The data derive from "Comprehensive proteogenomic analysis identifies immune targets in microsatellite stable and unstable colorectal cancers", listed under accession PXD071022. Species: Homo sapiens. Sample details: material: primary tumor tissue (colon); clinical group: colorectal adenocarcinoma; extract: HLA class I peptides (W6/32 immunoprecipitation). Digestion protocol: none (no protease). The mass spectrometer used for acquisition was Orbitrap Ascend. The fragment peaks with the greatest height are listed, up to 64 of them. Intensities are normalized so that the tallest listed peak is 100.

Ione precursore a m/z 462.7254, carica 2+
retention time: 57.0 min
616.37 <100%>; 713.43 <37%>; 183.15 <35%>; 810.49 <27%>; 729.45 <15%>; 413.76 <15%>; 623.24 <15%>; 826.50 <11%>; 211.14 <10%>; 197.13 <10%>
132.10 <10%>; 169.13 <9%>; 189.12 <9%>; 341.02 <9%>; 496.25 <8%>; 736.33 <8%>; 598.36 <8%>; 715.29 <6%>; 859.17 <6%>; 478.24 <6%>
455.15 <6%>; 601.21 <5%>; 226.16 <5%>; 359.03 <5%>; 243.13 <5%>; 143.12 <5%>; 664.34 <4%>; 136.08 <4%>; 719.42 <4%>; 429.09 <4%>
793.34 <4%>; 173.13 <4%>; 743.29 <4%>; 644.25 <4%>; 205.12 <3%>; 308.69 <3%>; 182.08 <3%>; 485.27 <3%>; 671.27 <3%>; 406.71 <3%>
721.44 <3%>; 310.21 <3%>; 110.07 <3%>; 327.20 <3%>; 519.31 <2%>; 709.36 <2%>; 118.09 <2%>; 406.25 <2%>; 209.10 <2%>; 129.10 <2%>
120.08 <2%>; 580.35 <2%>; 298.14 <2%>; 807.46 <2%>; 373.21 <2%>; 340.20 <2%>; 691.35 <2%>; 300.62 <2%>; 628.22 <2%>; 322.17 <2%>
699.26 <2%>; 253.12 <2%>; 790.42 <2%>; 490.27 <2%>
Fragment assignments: 132.10 y1 | 189.12 y2 | 455.15 b4 | 623.24 b6 | 736.33 b7 | 793.34 b8 | 110.07 Imm-H
Candidate peptides:
#1 SHDDPALGL 90%
Modifications: none | Molecular formula: C39H61N11O15 | Theoretical neutral mass: 923.4349 Da | Error: +1.5 ppm | Share of listed intensity explained: 11% | Backbone bonds with an ion: 4 of 8 | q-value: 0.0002 | Source protein: Laminin subunit beta-2 (LAMB2, P55268) | Order not shown by the fragments: S1-D4, P5-A6